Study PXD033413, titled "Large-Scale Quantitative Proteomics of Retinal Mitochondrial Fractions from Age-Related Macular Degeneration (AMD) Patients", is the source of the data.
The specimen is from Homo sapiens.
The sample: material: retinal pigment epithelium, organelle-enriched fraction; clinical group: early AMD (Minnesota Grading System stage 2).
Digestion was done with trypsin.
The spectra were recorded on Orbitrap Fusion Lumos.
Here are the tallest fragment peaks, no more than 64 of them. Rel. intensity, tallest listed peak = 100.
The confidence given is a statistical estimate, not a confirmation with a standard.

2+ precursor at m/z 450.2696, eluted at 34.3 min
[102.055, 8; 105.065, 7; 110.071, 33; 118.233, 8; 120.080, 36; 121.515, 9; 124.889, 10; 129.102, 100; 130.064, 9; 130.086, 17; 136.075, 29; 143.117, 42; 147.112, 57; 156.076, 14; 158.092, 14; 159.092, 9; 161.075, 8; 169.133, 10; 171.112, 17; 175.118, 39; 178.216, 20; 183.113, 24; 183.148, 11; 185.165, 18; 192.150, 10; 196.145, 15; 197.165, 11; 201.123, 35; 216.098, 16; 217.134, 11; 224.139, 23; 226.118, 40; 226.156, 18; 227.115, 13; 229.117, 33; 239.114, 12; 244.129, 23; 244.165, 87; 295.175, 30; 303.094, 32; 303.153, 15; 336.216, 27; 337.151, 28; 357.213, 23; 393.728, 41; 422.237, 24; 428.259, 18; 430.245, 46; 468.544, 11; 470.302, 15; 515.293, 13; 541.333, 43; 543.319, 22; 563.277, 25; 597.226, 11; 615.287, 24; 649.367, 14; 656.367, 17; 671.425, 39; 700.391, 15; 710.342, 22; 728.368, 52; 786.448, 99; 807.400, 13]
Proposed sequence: LDKIWPK, probability 50% or IDKIWPK, probability 50%
Measured neutral mass: 898.525 Da
Fragment annotation under the best match:
129.102: y1-H2O
130.086: y1-NH3
147.112: y1
159.092: imm W
201.123: a2
226.156: y2-H2O
229.117: b2
244.165: y2
336.216: y5^2
357.213: b3
393.728: y6^2
430.245: y3
470.302: b4
656.367: b5
671.425: y5
786.448: y6